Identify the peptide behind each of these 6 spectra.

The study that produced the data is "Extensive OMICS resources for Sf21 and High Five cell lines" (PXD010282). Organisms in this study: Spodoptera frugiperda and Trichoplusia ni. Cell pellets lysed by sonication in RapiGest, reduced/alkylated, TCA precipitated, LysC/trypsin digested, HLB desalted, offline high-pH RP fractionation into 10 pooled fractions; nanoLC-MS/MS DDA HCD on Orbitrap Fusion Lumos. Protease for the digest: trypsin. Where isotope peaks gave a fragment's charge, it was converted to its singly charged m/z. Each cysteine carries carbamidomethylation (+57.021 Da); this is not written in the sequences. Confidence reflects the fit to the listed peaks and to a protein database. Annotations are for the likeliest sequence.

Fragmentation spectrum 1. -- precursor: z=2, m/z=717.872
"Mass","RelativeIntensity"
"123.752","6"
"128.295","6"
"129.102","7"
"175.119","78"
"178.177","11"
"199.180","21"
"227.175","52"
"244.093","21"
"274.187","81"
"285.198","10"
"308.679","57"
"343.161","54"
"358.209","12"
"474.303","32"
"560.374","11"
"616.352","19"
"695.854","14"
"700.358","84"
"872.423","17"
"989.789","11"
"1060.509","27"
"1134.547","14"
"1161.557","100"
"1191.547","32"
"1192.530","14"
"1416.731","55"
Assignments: [(175.12, "y1 +R"), (274.19, "y2 +V"), (616.35, "y5 +RGE"), (227.18, "b2 +LL"), (1161.56, "b11"), (872.42, "y8-NH3"), (1060.51, "y10-NH3"), (1191.55, "y11-NH3"), (199.18, "a2")]
ID: LLMSTASDRGEVR
Est. probability: 0.90
Modified residues: none
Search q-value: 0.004

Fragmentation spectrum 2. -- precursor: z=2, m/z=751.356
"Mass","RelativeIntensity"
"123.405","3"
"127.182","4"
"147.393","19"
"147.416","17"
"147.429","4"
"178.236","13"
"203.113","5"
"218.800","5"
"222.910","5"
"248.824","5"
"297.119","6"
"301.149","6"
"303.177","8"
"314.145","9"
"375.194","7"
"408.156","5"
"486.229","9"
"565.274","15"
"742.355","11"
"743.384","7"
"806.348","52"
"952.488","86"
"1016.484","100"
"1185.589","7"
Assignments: [(303.18, "y2 +QR"), (806.35, "y7"), (1016.48, "y9 +PL"), (301.15, "b3 +ATQ"), (486.23, "b5 +GQ"), (952.49, "y9-CH4SO"), (565.27, "b6-H2O"), (742.36, "parent-H2O^2+"), (314.15, "internal-QGQ")]
ID: ATQGQPLPSGM(+15.99)DQR
Est. probability: 0.90
Modified residues: oxidation on M11
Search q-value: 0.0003
Source protein: TOM1-like protein 2 isoform X1 (LOC113501331, A0A7E5WC14)

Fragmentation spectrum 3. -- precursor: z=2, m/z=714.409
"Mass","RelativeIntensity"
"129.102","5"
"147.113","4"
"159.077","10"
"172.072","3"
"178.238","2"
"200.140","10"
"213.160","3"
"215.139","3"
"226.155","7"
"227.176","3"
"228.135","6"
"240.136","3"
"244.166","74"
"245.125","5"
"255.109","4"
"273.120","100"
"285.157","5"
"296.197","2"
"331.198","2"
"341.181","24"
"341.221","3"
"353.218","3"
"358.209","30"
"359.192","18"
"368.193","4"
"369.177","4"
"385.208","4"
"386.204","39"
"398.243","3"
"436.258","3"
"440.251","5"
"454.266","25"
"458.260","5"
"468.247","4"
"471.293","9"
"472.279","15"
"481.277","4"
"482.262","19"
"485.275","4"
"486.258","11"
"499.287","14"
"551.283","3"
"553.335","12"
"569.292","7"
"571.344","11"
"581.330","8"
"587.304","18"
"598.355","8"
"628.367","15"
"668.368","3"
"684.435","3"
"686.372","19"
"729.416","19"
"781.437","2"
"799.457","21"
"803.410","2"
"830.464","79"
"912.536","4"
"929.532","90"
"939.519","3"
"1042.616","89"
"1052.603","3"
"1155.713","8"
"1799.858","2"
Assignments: [(147.11, "y1 +K"), (244.17, "y2 +P"), (359.19, "y3 +D"), (472.28, "y4 +L"), (571.34, "y5 +V"), (628.37, "y6 +G"), (729.42, "y7 +T"), (830.46, "y8 +T"), (929.53, "y9 +V"), (1042.62, "y10 +L"), (159.08, "b2 +TG"), (273.12, "b3 +N"), (386.20, "b4 +I"), (499.29, "b5 +L"), (598.36, "b6 +V"), (129.10, "y1-H2O"), (226.16, "y2-H2O"), (341.18, "y3-H2O"), (454.27, "y4-H2O"), (553.34, "y5-H2O"), (255.11, "b3-H2O"), (368.19, "b4-H2O"), (369.18, "b4-NH3"), (481.28, "b5-H2O"), (482.26, "b5-NH3"), (581.33, "b6-NH3"), (939.52, "b10-NH3"), (1052.60, "b11-NH3"), (245.13, "a3"), (358.21, "a4"), (471.29, "a5"), (172.07, "internal-GN"), (200.14, "internal-NI-CO"), (213.16, "internal-LV"), (227.18, "internal-IL"), (228.14, "internal-NI"), (285.16, "internal-GNI"), (341.22, "internal-NIL"), (385.21, "internal-GVLD"), (398.24, "internal-GNIL")]
ID: TGNILVTTGVLDPK
Est. probability: 0.99
Modified residues: none
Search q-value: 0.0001
Source protein: Protein 4.1 homolog isoform X1 (LOC113494423, A0A7E5VJS5)

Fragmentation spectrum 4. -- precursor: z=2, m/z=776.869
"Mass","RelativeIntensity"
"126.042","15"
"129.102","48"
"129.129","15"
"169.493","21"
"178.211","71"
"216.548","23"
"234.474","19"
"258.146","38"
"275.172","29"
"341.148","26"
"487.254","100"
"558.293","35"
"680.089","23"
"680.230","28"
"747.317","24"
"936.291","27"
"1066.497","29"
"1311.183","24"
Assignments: [(275.17, "y2 +QK"), (487.25, "y4 +PD"), (558.29, "y5 +A"), (1066.50, "b9"), (129.10, "y1-H2O"), (258.15, "y2-NH3"), (341.15, "internal-PDQ")]
ID: KYQEEM(+15.99)GIAPDQK
Est. probability: 0.90
Modified residues: oxidation on M6
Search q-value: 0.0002
Source protein: Elongation factor G, mitochondrial (LOC113501033, A0A7E5WAX9)

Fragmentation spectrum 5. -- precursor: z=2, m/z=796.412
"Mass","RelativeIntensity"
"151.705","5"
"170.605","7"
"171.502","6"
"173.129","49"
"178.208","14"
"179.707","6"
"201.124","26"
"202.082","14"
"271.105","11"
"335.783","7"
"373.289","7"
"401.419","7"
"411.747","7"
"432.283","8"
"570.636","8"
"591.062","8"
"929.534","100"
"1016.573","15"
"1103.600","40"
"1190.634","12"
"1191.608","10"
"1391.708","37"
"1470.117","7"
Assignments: [(432.28, "y4"), (929.53, "y9"), (1016.57, "y10 +S"), (1103.60, "y11 +S"), (1190.63, "y12 +S"), (1391.71, "y14 +SN"), (201.12, "b2 +SI"), (173.13, "a2"), (202.08, "internal-SN")]
ID: SISNSSSPSEALATLK
Est. probability: 0.90
Modified residues: none
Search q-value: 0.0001
Source protein: Cystathionine beta-synthase (LOC113504890, A0A7E5WSQ6)

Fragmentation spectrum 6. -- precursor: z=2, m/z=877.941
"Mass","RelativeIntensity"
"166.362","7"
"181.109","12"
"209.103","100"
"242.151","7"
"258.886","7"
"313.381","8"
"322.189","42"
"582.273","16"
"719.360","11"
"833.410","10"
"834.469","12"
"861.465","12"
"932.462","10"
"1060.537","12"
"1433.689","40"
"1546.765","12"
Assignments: [(719.36, "y7"), (833.41, "y8 +N"), (932.46, "y9 +V"), (1060.54, "y10 +Q"), (1433.69, "y13 +MEI"), (1546.77, "y14 +I"), (209.10, "b2 +AH"), (322.19, "b3 +I"), (582.27, "b5 +ME"), (181.11, "a2"), (242.15, "internal-IQ")]
ID: AHIMEIQVNGGTIEDK
Est. probability: 0.90
Modified residues: none
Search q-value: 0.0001